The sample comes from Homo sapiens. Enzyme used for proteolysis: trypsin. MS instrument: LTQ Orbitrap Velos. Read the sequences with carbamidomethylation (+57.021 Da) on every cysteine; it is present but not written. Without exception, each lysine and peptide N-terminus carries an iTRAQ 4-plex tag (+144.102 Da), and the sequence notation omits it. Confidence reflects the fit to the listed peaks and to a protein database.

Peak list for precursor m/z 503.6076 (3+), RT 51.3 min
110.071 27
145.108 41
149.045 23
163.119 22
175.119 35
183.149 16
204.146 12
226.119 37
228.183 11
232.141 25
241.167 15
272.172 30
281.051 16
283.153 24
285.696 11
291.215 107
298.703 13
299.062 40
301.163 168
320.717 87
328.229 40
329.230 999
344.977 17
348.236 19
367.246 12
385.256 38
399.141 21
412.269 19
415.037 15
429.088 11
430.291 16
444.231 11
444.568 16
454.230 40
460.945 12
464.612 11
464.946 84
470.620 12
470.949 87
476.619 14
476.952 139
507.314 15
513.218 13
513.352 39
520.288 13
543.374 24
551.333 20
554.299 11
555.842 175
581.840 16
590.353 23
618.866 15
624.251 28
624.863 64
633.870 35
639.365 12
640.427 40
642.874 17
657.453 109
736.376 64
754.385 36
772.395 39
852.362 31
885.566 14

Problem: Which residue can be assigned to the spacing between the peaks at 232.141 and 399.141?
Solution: The difference is 167.000, which corresponds to serine (S) with phosphorylation, residue mass 166.998.

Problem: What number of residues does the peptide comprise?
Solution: 10 amino acid residues.

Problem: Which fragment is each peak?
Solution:
* 291.215 = y1 +K
* 657.453 = y4 +PLR
* 329.230 = y4++
* 885.566 = y6 +LD
* 507.314 = y7++ +Q
* 555.842 = y8++ +P
* 232.141 = b1 +S
* 399.141 = b2 +S(+79.97)
* 624.251 = b4 +PQ
* 852.362 = b6 +LD
* 430.291 = y2-NH3
* 543.374 = y3-NH3
* 640.427 = y4-NH3
* 320.717 = y4-NH3++
* 590.353 = y9-H3PO4++
* 301.163 = b2-H3PO4
* 754.385 = b6-H3PO4
* 204.146 = a1
* 470.949 = p-H3PO4+++
* 226.119 = PQ internal
* 367.246 = PLR internal
* 454.230 = PQLD internal
* 145.108 = tag ion

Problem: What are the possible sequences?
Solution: SS(+79.97)PQLDPLRK (firm, 98%)

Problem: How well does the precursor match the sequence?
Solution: The calculated m/z equals 503.6074; accordingly, the error equals +0.4 ppm.

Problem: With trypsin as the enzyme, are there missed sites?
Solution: n = 1; after R9.